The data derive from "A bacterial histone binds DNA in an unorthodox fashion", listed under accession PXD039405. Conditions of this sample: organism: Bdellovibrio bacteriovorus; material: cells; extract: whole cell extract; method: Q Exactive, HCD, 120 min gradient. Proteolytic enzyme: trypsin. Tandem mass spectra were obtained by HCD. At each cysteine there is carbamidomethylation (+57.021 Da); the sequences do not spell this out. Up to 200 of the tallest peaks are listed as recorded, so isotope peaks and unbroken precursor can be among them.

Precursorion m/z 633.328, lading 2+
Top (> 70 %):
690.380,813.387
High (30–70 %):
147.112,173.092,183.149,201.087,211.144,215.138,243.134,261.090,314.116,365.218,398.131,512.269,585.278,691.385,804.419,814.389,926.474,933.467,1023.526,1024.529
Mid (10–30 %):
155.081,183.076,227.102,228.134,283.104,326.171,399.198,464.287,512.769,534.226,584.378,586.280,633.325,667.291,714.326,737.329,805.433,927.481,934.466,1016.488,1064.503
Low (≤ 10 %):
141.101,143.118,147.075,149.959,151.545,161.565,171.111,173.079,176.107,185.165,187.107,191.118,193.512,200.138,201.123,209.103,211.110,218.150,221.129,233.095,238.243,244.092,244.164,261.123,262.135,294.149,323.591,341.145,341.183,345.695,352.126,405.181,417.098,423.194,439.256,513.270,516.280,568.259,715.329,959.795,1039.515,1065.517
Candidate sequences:
1. IEPIVEWHDK | 99%
Mods: none
Molecular formula: C59H88N14O17
Theoretical neutral mass: 1264.6452 Da
Bond coverage: 7 of 9
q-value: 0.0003
Protein's organism: Bdellovibrio bacteriovorus
Order not shown by the fragments: I1-E2, H8-D9
Marked peaks: 147.11 -> y1, 399.20 -> y3, 585.28 -> y4, 714.33 -> y5, 813.39 -> y6, 926.47 -> y7, 1023.53 -> y8, 512.27 -> y8++, 243.13 -> b2, 215.14 -> a2, 633.33 -> parent++, 439.26 -> internal-EPIV, 512.77 -> y8++ isotope, 513.27 -> y8++ 2nd isotope, 586.28 -> y4 isotope, 715.33 -> y5 isotope, 814.39 -> y6 isotope, 927.48 -> y7 isotope, 1024.53 -> y8 isotope
Likely co-fragmented peptide: EAMENPEVFAK, 2+, precursor 632.80. Ions: 201.09 -> b2, 218.15 -> y2, 365.22 -> y3, 464.29 -> y4, 690.38 -> y6, 933.47 -> y8, 1064.50 -> y9